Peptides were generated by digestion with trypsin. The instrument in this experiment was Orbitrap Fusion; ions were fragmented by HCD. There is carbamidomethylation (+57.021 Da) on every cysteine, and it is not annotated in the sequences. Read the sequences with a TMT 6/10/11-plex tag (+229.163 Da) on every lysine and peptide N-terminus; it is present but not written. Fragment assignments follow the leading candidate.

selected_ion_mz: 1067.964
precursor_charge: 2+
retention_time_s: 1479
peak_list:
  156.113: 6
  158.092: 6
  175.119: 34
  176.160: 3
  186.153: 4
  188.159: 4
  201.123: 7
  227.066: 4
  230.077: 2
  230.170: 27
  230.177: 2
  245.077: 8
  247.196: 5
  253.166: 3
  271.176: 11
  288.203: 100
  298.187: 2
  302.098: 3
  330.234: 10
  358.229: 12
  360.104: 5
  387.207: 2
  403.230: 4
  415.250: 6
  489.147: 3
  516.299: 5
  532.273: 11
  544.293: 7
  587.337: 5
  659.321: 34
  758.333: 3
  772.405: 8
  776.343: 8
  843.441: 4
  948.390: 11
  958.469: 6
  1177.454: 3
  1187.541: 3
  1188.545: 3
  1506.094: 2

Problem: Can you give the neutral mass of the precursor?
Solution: Taking the proton mass 1.00728 off the m/z and then multiplying by 2 gives 2133.913 Da.

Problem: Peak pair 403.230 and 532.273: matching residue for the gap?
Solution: The spacing comes out at 129.043. That corresponds to glutamate (E), residue mass 129.043.

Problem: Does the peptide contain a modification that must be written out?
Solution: No, none.

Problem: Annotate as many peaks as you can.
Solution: 175.12 y1 +R, 288.20 y2 +I, 403.23 y3 +D, 532.27 y4 +E, 776.34 y6 +ED, 948.39 y8 +GD, 1177.45 y10 +ND, 358.23 b1 +Q, 415.25 b2 +G, 544.29 b3 +E, 659.32 b4 +D, 772.41 b5 +L, 843.44 b6 +A, 958.47 b7 +D, 1187.54 b9 +ND, 158.09 y1-17, 271.18 y2-17, 758.33 y6-18, 330.23 a1, 516.30 a3, 227.07 internal ED-18, 230.08 internal DN, 245.08 internal ED, 302.10 internal GED, 360.10 internal DED, 489.15 internal DEDE, 230.17 cleaved tag, 1188.55 b9 isotope

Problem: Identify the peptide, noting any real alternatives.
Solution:
* QGEDLADNDGDEDEDIR	0.99